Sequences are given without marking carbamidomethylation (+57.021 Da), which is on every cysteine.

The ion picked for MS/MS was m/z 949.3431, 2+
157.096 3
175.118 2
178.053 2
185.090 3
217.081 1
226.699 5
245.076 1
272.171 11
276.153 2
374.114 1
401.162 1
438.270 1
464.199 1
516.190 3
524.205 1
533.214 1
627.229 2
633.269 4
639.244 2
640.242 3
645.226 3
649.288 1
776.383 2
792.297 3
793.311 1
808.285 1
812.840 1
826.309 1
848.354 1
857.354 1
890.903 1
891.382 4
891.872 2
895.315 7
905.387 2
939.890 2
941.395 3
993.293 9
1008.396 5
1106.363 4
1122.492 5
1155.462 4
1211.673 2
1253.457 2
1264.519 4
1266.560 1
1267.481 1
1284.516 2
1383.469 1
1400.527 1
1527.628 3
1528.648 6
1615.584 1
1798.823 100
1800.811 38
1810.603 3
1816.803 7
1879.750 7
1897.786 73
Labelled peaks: 157.096 (a2); 175.118 (y1); 185.090 (b2); 401.162 (b4); 464.199 (y4); 516.190 (b5); 627.229 (y10++); 645.226 (b6); 792.297 (b7); 808.285 (y7-H3PO4); 895.315 (y8-H3PO4); 905.387 (b8); 993.293 (y8); 1008.396 (y9-H3PO4); 1106.363 (y9); 1155.462 (y10-H3PO4); 1253.457 (y10); 1267.481 (b11); 1284.516 (y11-H3PO4); 1615.584 (y14-H3PO4); 1810.603 (y15)
Proposed sequence: SPSEDEFLSCDS(+79.97)SSDR 50%; or SPSEDEFLS(+79.97)CDSSSDR 20%; or SPSEDEFLSCDSSS(+79.97)DR 15%; or SPSEDEFLSCDSS(+79.97)SDR 10%

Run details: The sample was taken from Homo sapiens. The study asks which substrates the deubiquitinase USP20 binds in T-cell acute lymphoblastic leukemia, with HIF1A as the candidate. Sample details: material: cell lysate immunoprecipitate; genotype: USP20-Flag overexpression; treatment: anti-Flag (USP20-Flag) pull-down. The digest was prepared with trypsin. These spectra were measured on Orbitrap Exploris 480. Peaks come from MaxQuant's processed lists, in which most multiply charged fragments are given as 1+.